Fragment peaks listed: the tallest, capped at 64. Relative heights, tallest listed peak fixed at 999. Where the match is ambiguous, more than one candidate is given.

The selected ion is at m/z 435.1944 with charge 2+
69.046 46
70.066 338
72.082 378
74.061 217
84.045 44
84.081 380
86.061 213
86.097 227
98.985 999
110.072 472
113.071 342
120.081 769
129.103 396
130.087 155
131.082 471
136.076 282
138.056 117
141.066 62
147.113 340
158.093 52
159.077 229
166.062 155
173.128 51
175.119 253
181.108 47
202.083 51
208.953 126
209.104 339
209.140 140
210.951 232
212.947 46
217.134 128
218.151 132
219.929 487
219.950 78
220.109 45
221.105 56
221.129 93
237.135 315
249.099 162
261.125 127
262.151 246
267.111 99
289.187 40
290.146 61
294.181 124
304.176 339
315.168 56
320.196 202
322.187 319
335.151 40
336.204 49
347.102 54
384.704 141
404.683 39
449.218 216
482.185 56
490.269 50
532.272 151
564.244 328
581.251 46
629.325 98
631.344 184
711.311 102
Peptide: GTFDC[Carbamidomethyl]AAK [confident, 99%]
Molecular formula: C36H56N10O13S | Error: -0.8 ppm | Bonds covered: 6 of 7 | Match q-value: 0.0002 | Source protein: Congested-like trachea protein (colt, Q9VQG4) | Observed mass: 868.374 Da
Interpreted peaks: 147.113 y1 | 218.151 y2 | 289.187 y3 | 449.218 y4 | 564.244 y5 | 711.311 y6 | 159.077 b2 | 129.103 y1-18 | 130.087 y1-17 | 141.066 b2-18 | 131.082 a2 | 347.102 int(DC[Carbamidomethyl]A) | 74.061 Imm-T | 84.081 Imm-K-17 | 120.081 Imm-F

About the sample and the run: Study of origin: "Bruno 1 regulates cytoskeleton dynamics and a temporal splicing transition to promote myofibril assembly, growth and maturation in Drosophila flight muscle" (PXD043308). This sample is of Drosophila melanogaster origin. The sample: material: flight muscle. The proteins underwent trypsin digestion. Measured on Q Exactive HF (HCD).